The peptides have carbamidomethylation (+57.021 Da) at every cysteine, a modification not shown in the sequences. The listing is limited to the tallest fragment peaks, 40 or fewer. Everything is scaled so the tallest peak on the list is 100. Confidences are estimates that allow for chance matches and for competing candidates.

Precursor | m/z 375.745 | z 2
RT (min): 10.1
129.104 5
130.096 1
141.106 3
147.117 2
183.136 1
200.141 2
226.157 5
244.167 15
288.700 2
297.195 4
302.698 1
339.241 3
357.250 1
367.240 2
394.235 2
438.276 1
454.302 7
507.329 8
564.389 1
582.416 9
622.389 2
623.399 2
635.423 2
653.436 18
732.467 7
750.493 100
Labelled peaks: p (750.493), y6 (653.436), y2 (244.167), y5 (582.416), b5 (507.329), y4 (454.302), y1-H2O (129.104), y2-H2O (226.157), b3 (297.195), y3-H2O (339.241), a2 (141.106), b4 (394.235), p-NH3^2 (367.240), y1 (147.117), y3 (357.250), b6^2 (302.698)
Plausible peptides:
#1 PAKPLPK	0.90
PTMs: none
Calculated mass: 749.4800 Da
Explained intensity: 90%
Backbone bonds with an ion: 6 of 6
Neutral mass: 749.475 Da
Order not fixed by the main ion series: none

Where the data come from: Peptides were produced with trypsin as the protease.